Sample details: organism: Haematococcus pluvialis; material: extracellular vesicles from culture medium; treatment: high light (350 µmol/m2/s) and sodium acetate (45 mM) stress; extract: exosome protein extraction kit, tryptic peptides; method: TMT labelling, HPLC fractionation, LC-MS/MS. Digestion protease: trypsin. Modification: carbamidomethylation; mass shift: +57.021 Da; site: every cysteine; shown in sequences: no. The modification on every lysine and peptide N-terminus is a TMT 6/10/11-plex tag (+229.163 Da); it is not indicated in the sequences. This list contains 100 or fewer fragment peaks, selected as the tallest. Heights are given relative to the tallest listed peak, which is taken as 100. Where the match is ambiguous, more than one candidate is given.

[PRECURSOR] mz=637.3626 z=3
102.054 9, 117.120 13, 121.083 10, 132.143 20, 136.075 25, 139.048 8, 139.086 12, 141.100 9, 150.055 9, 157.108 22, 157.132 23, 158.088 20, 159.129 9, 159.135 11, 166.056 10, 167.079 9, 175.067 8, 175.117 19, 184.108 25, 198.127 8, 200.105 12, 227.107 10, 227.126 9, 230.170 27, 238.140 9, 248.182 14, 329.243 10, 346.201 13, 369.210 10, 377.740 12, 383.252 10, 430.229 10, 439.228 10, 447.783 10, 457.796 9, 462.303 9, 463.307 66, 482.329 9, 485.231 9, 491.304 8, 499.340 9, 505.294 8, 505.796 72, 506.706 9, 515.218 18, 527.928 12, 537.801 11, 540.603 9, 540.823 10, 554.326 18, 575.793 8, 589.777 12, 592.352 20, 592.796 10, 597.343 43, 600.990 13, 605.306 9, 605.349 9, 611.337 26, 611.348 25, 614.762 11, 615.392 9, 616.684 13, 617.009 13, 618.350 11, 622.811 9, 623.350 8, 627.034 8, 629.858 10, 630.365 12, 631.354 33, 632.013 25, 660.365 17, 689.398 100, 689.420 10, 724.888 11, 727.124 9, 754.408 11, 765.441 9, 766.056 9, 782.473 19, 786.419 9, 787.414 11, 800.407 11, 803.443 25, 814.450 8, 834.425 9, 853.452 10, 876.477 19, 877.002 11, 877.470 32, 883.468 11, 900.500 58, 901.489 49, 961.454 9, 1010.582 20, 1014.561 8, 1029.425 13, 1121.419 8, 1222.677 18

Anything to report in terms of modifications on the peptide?
None.

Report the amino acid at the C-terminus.
K = lysine.

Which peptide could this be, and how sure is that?
LRPGEIDPNPESK, 99%

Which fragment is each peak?
m/z 102.054: immonium E
m/z 230.170: cleaved tag
m/z 463.307: y_2
m/z 482.329: b_2-NH3
m/z 505.796: b_7²⁺
m/z 554.326: b_8²⁺
m/z 592.352: y_3
m/z 611.348: b_9²⁺
m/z 631.354: parent-H2O³⁺
m/z 689.398: y_4
m/z 765.441: b_5-NH3
m/z 782.473: b_5
m/z 786.419: y_5-NH3
m/z 803.443: y_5
m/z 883.468: y_6-NH3
m/z 900.500: y_6
m/z 1010.582: b_7

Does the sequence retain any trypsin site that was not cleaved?
None present.